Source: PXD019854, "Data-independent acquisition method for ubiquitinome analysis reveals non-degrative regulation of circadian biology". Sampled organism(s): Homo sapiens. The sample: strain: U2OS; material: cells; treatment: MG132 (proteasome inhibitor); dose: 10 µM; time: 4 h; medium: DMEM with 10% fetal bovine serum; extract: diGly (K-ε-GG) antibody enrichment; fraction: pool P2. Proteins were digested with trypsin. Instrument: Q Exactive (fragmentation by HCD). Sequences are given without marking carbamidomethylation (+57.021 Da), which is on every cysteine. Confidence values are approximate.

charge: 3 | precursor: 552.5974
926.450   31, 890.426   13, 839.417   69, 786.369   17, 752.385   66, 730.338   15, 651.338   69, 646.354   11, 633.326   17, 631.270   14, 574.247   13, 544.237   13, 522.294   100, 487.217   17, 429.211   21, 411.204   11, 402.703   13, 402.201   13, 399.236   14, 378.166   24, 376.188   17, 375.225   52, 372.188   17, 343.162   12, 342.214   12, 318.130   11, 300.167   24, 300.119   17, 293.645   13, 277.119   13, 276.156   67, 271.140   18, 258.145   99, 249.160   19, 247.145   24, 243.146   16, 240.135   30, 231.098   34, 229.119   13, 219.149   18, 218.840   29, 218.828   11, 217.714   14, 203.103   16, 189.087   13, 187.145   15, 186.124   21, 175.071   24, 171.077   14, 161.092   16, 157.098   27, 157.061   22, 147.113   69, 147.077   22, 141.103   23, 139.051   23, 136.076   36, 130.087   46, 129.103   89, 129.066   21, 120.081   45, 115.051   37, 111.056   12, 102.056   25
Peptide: VGK[GG]EDSSSTEFVEK - firm, 99%
Mods: a diglycine remnant of ubiquitin on K3 | Calculated mass: 1654.7686 Da | Mass error: +1.1 ppm | Cleavages seen: 10 of 13 | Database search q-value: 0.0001 | Protein: Sorting nexin-2 (SNX2, O60749) | Location: 221-234 | Organism: Homo sapiens | Stretches of unproven order: V1-G2, E4-S6
What each peak is: 102.056 [immonium E], 120.081 [immonium F], 129.103 [a2], 130.087 [y1-NH3], 147.077 [internal SS-CO], 147.113 [y1], 157.061 [internal SS-H2O], 157.098 [b2], 161.092 [internal ST-CO], 171.077 [internal ST-H2O], 175.071 [internal SS], 189.087 [internal ST], 203.103 [internal TE-CO], 219.149 [internal FV-CO], 229.119 [internal VE], 231.098 [internal TE], 247.145 [internal FV], 258.145 [y2-H2O], 276.156 [y2], 277.119 [internal EF], 300.119 [internal STE-H2O], 300.167 [internal GK[GG]], 318.130 [internal STE], 372.188 [internal K[GG]E], 375.225 [y3], 376.188 [internal EFV], 378.166 [internal TEF], 399.236 [b3], 411.204 [y7-H2O++], 429.211 [internal GK[GG]E], 487.217 [internal K[GG]ED], 522.294 [y4], 544.237 [internal GK[GG]ED], 574.247 [internal K[GG]EDS], 633.326 [y5-H2O], 651.338 [y5], 730.338 [b6], 752.385 [y6], 839.417 [y7], 926.450 [y8]